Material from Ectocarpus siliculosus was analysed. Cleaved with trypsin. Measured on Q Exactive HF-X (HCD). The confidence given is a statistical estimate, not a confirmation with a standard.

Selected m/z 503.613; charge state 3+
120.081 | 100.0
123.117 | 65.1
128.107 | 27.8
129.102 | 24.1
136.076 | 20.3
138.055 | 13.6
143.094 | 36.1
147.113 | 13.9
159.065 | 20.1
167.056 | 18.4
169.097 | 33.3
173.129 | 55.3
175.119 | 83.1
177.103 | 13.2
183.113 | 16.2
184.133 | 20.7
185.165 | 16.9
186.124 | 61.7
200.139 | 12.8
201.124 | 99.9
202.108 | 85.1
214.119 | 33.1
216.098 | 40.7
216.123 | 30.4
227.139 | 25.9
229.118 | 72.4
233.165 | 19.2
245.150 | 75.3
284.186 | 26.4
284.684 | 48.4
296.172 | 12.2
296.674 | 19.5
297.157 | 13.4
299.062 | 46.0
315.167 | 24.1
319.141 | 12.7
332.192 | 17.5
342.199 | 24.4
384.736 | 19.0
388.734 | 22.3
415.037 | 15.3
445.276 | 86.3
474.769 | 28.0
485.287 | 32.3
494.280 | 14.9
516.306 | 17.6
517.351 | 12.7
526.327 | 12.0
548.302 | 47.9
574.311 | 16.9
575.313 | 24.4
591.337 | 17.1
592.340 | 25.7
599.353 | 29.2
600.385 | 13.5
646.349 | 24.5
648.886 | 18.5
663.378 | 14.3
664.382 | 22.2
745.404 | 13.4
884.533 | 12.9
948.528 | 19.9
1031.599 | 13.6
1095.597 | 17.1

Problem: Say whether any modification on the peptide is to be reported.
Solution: Yes (oxidation on M9).

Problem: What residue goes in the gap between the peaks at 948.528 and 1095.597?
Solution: The match is phenylalanine (F): gap 147.069, residue mass 147.068.

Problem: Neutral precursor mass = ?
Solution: 1507.817 Da = 3 × (m/z − 1.00728).

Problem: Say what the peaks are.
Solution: 175.119 y1 +R, 517.351 y4 +TLK, 664.382 y5 +M(ox), 948.528 y8 +GNI, 474.769 y8++, 1095.597 y9 +F, 548.302 y9++, 201.124 b2 +VT, 315.167 b3 +N, 200.139 y3-NH3++, 600.385 y5-CH4SO, 884.533 y8-CH4SO, 1031.599 y9-CH4SO, 516.306 y9-CH4SO++, 646.349 y11-NH3++, 183.113 b2-H2O, 297.157 b3-H2O, 173.129 a2, 319.141 int(FGN), 120.081 F immonium

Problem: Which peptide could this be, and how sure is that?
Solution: VTNVFGNIM(ox)TLKR [99%]

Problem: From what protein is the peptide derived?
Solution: NAD(P)-binding domain-containing protein (Esi_0444_0006, D7G1A3), residues 185 to 197.

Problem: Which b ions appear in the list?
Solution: b2 and b3.

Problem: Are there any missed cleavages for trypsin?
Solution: n = 1; after K12.

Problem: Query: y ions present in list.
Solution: y1, y4, y5, y8 and y9.